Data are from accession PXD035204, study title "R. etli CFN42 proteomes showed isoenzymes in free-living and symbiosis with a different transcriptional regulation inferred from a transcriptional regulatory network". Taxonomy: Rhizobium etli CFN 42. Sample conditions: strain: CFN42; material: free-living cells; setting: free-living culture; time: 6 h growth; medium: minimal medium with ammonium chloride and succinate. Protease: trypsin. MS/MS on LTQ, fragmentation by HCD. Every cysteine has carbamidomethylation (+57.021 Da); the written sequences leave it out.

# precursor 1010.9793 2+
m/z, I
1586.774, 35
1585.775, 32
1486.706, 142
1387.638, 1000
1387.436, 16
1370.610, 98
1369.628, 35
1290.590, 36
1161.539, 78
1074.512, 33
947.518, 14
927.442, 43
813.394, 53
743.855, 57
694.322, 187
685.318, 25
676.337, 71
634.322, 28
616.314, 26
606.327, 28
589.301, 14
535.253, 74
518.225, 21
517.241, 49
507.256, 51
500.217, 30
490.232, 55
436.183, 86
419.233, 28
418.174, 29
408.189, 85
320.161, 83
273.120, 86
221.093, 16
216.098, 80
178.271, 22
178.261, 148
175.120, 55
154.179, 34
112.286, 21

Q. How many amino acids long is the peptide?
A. Residues: 18.

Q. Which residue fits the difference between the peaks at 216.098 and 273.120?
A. Delta = 57.022; match: glycine (G) (residue mass 57.021).

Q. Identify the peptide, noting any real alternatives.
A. SQGYVVPESFNHGTSQQR
Confidence in the match: 99%

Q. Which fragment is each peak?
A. 1387.638 (y12) | 694.322 (y12++) | 1486.706 (y13) | 1370.610 (y12-NH3) | 436.183 (b4) | 273.120 (b3) | 408.189 (a4) | 320.161 (internal GYV) | 216.098 (b2) | 1161.539 (y10) | 535.253 (b5) | 676.337 (y6) | 743.855 (y13++) | 175.120 (y1) | 813.394 (y7) | 507.256 (a5) | 517.241 (b5-H2O) | 927.442 (y8) | 1290.590 (y11) | 1586.774 (y14 M+1) | 1369.628 (y12-H2O) | 1074.512 (y9) | 1585.775 (y14) | 418.174 (b4-H2O) | 419.233 (internal GYVV) | 634.322 (b6) | 606.327 (a6) | 616.314 (b6-H2O) | 685.318 (y12-H2O++) | 518.225 (b5-NH3) | 221.093 (internal GY)